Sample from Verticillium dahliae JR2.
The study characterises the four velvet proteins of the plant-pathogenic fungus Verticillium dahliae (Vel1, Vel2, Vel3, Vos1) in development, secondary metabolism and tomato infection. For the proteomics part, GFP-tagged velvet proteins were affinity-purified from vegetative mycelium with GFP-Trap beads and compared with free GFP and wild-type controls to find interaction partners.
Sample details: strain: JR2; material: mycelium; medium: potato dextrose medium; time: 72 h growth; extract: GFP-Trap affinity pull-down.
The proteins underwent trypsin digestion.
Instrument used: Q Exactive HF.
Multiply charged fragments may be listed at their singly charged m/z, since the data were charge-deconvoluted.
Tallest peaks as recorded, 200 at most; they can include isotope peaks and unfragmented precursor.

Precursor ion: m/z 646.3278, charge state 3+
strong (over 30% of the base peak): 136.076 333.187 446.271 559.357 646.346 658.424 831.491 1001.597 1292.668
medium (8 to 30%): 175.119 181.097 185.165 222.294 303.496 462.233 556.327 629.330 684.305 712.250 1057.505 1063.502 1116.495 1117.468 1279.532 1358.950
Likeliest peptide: TGDQGKLDEDGYVIITGR [90%]
Elemental formula: C82H133N23O31; Calculated mass: 1935.9538 Da; Precursor error: +4.0 ppm; Intensity explained: 49%; Bonds covered: 6 of 17; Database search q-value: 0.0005
Assigned peaks: 175.119 = y1, 333.187 = y3, 446.271 = y4, 559.357 = y5, 658.424 = y6, 1116.495 = b11, 1279.532 = b12, 136.076 = imm. Y